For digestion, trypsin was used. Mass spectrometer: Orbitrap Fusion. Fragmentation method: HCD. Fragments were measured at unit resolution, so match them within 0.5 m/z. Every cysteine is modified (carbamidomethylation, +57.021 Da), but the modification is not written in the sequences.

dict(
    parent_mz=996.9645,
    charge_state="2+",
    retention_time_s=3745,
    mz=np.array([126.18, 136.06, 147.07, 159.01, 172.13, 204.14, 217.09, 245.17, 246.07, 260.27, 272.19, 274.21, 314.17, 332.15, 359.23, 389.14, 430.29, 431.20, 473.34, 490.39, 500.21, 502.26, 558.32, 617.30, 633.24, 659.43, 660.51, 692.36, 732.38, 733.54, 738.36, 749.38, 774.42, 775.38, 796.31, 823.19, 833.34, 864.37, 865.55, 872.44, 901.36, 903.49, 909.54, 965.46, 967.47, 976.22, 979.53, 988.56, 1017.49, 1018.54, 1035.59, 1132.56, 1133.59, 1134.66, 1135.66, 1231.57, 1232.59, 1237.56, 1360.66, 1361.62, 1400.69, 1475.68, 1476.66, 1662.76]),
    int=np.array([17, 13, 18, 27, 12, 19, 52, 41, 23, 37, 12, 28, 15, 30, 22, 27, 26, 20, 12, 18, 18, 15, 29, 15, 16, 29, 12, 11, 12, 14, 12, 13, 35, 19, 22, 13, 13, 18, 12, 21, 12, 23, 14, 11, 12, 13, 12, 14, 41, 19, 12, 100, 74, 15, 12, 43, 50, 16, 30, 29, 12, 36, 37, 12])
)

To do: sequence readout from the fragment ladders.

With a charge of 2+, the precursor at m/z 996.9645 amounts to 1991.914 Da as a neutral molecule.

The y ladder begins at 19.018 (water plus a proton) and is read from the C-terminus:
y1 147.07: +128.05 = K/Q
y2 260.27: +113.20 = L/I
y3 359.23: +98.96 = V
y4 430.29: +71.06 = A
y(n) 558.32: +128.03 = a gap that may be K/Q, or A + G (this step gives no order)
y(n) 659.43: +101.11 = T
y(n) 774.42: +114.99 = D
y(n) 903.49: +129.07 = E
y(n) 1017.49: +114.00 = N
y(n) 1132.56: +115.07 = D
y(n) 1231.57: +99.01 = V
y(n) 1360.66: +129.09 = E
y(n) 1475.68: +115.02 = D
From the final y ion to the full peptide (MH+): 517.24 = residues left unassigned

b ladder (N-terminus first), start = proton (1.007):
b2 245.17: +244.16 = a gap that may be D + E, or F + P, or L/I + M, or M(+15.99) + P (this step gives no order)
b3 332.15: +86.98 = S
b5 633.24: +301.09 = a gap that may be D + W (this step gives no order)

Between the cleavages of b 332.15 and y 1475.68, by the precursor mass: 186.10 = W

What the steps support is {244.16}SWDEVDNEDT{128.03}AVL(K/Q); they leave the rest open. Read L as L or I.

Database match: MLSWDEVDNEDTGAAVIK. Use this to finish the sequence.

- ML: calculated 244.125, observed 244.16
- GA: calculated 128.059, observed 128.03
Whole peptide: calculated 1991.915 Da, measured 1991.914.

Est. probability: 99%
Annotation:
m/z 147.07: y1
m/z 159.01: immonium W
m/z 217.09: a2
m/z 245.17: b2
m/z 260.27: y2
m/z 314.17: b3-H2O
m/z 332.15: b3
m/z 359.23: y3
m/z 430.29: y4
m/z 500.21: b4-H2O
m/z 558.32: y6
m/z 633.24: b5
m/z 659.43: y7
m/z 660.51: y7 iso1
m/z 738.36: y14^2+
m/z 774.42: y8
m/z 775.38: y8 iso1
m/z 833.34: a7
m/z 903.49: y9
m/z 1017.49: y10
m/z 1018.54: y10 iso1
m/z 1132.56: y11
m/z 1133.59: y11 iso1
m/z 1231.57: y12
m/z 1360.66: y13
m/z 1361.62: y13 iso1
m/z 1475.68: y14
m/z 1476.66: y14 iso1